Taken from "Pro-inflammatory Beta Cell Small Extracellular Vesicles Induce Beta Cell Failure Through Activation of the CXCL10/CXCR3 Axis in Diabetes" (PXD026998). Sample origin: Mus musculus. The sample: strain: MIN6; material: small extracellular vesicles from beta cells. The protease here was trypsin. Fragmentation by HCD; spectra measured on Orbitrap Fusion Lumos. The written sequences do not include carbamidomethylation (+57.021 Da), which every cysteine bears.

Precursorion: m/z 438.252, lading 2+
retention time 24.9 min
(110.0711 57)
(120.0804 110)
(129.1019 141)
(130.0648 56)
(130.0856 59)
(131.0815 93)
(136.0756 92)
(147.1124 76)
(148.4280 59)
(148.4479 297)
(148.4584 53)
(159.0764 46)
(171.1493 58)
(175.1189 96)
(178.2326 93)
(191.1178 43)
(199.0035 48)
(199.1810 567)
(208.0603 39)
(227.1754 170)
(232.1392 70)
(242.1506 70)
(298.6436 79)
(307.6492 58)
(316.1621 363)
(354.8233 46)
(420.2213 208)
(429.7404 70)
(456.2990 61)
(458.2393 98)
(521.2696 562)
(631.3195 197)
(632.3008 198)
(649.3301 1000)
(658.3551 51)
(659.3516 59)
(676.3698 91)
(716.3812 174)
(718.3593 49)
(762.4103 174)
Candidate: LLQTSTGR
Reliability: 0.98
Close rivals: -
Modified residues: none
Elemental formula: C36H66N12O13
Monoisotopic mass: 874.4872 Da
Intensity explained: 66%
Cleavages seen: 6 of 7
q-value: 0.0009
Precursor neutral mass: 874.489 Da
Fragment assignments: {"int. TG-28": 131.0815, "int. TG": 159.0764, "y1": 175.1189, "a2": 199.1810, "b2": 227.1754, "y2": 232.1392, "int. LQ": 242.1506, "y3-17": 316.1621, "y4": 420.2213, "prec-17^2": 429.7404, "y5": 521.2696, "y6-18": 631.3195, "y6-17": 632.3008, "y6": 649.3301, "y7": 762.4103}